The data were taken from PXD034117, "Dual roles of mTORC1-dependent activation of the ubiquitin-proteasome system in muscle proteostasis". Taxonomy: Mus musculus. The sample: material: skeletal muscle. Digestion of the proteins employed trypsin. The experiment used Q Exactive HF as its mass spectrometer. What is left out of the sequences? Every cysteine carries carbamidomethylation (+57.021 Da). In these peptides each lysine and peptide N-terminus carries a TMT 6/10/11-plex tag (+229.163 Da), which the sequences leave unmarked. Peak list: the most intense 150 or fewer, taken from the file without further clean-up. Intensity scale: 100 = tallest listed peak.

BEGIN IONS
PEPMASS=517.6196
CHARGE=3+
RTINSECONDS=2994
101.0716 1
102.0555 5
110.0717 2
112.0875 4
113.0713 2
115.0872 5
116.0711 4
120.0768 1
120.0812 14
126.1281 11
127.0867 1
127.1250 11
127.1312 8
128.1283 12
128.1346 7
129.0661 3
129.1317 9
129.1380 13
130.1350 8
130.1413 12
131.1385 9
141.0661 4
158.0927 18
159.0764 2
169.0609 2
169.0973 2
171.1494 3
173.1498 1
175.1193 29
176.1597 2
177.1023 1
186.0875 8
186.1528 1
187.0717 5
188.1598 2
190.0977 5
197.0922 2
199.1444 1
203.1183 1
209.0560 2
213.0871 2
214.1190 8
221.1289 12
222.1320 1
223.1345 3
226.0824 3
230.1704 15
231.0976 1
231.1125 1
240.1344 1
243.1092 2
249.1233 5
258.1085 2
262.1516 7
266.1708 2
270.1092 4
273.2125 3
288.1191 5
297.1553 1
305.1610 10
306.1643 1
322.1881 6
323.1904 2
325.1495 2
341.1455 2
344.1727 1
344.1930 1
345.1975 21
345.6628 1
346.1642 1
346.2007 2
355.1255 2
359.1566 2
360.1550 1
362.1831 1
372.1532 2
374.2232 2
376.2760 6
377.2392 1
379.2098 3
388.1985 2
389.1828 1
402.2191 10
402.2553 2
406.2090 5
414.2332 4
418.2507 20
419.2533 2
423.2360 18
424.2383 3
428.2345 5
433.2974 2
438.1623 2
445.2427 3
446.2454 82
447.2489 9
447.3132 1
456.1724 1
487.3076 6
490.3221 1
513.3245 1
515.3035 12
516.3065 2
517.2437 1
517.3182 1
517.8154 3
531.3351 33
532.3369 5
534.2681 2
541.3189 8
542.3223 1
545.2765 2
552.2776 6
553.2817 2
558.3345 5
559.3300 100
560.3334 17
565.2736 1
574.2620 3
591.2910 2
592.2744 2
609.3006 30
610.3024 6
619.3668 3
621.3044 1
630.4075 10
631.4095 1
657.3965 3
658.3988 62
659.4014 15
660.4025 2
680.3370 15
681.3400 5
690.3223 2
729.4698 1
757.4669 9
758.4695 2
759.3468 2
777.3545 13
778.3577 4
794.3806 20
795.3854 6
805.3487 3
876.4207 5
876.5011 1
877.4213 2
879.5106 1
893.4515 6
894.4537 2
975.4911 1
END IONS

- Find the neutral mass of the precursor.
  Multiplying (m/z − 1.00728) by 3 gives a neutral mass of 1549.837 Da.

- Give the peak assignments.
  y1 +R 175.1193; y2 +F 322.1881; y3 +T 423.2360; y4 +E 552.2776; y5 +G 609.3006; y6 +A 680.3370; y7 +N 794.3806; y8 +V 893.4515; b1 +D 345.1975; b2 +T 446.2454; b3 +I 559.3300; b4 +V 658.3988; b5 +V 757.4669; y1-17 158.0927; y2-17 305.1610; y3-17 406.2090; y3-18^2 203.1183; y4-18 534.2681; y5-18 591.2910; y5-17 592.2744; y7-17 777.3545; y7-17^2 389.1828; y8-17 876.4207; y9-17 975.4911; b2-18 428.2345; b3-18 541.3189; a2 418.2507; a3 531.3351; a4 630.4075; a5 729.4698; int. AG-28 101.0716; int. AG 129.0661; int. GE-28 159.0764; int. GE-18 169.0609; int. VV-28 171.1494; int. NA 186.0875; int. GE 187.0717; int. VV 199.1444; int. ET-18 213.0871; int. VN 214.1190; int. TF-28 221.1289; int. ET 231.0976; int. TF-18 231.1125; int. NAG 243.1092; int. TF 249.1233; int. AGE 258.1085; int. GET-18 270.1092; int. GET 288.1191; int. AGET 359.1566; int. NAGE 372.1532; immonium E 102.0555; immonium R-17 112.0875; immonium F 120.0812; whole tag 230.1704; tag reporter 126.1281; tag reporter 127.1250; tag reporter 127.1312; tag reporter 128.1283; tag reporter 128.1346; tag reporter 129.1317; tag reporter 129.1380; tag reporter 130.1350; tag reporter 130.1413; tag reporter 131.1385; int. TF-28 13C 222.1320; y2-17 13C 306.1643; y2 13C 323.1904; b1 13C 346.2007; a2 13C 419.2533; y3 13C 424.2383; b2 13C 447.2489; a3 13C 532.3369; b3-18 13C 542.3223; y4 13C 553.2817; b3 13C 560.3334; y5 13C 610.3024; a4 13C 631.4095; b4 13C 659.4014; b4 13C2 660.4025; y6 13C 681.3400; b5 13C 758.4695; y7-17 13C 778.3577; y7 13C 795.3854; y8-17 13C 877.4213; y8 13C 894.4537

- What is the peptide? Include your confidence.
  DTIVVNAGETFR - 99%

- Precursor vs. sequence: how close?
  Computed m/z 517.6174, giving +4.3 ppm error.

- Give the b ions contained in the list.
  b1, b2, b3, b4 and b5.